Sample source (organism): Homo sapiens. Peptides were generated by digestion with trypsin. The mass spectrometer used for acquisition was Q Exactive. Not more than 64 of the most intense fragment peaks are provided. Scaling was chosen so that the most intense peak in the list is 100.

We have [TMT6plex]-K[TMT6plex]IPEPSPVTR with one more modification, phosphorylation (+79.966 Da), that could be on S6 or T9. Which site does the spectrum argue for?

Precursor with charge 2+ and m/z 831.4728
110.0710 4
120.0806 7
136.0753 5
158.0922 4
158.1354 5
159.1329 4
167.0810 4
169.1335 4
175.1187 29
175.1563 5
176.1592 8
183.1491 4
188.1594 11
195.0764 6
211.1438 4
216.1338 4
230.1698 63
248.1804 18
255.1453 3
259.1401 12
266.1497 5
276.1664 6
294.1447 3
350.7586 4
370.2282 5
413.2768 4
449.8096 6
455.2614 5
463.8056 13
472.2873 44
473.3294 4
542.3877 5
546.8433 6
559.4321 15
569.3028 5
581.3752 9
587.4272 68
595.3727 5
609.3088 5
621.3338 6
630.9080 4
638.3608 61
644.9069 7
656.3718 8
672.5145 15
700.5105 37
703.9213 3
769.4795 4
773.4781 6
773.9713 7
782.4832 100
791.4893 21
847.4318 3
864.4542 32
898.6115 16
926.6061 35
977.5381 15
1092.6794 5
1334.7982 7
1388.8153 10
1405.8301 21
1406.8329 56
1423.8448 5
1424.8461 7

[TMT6plex]-K[TMT6plex]IPEPS[Phospho]PVTR, with S6 as the site. ion(s): y2 at 276.1664 and y4 at 472.2873 | fits: S6 | does not fit: T9.

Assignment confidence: 99%
Assignments:
ion	m/z
y1-17	158.0922
y1	175.1187
internal IP-28	183.1491
internal IP	211.1438
cleaved tag	230.1698
y2-17	259.1401
y2	276.1664
y4-17	455.2614
y4	472.2873
b6-98(2+)	546.8433
a1	559.4321
b1	587.4272
b7-98(2+)	595.3727
y6-98	638.3608
b8-98(2+)	644.9069
a2	672.5145
b2	700.5105
p-98(2+)	782.4832
y8-98	864.4542
a4	898.6115
b4	926.6061
y9-98	977.5381
b6-98	1092.6794